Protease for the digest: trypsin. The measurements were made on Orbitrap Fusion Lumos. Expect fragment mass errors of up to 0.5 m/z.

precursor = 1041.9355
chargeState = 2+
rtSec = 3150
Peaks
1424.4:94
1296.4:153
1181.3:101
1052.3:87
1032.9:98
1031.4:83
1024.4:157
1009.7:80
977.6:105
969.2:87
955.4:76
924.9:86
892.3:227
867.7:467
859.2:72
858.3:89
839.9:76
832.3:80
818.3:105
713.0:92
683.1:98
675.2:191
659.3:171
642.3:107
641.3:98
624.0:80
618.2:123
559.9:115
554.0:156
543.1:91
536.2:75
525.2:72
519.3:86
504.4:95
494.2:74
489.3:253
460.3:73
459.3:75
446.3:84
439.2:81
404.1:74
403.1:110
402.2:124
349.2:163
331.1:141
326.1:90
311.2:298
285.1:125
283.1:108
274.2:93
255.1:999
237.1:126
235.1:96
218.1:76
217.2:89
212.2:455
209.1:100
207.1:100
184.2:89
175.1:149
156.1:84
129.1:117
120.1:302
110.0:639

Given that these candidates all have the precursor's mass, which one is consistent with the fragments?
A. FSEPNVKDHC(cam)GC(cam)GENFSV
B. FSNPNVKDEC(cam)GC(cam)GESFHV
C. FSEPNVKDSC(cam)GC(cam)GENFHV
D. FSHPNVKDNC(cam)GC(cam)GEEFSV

B; FSNPNVKDEC(cam)GC(cam)GESFHV.

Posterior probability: 99%
Ion assignments:
- 110.0: Imm-H
- 207.1: a2
- 235.1: b2
- 237.1: y2-18
- 255.1: y2
- 331.1: b3-18
- 349.2: b3
- 402.2: y3
- 489.3: y4
- 543.1: b5-17
- 618.2: y5
- 641.3: b6-18
- 642.3: b6-17
- 659.3: b6
- 675.2: y6
- 818.3: y7-17
- 832.3: b15-18^2
- 867.7: y15^2
- 892.3: y8
- 924.9: y16^2
- 1031.4: b9
- 1032.9: parent-18^2
- 1052.3: y9
- 1181.3: y10
- 1296.4: y11
- 1424.4: y12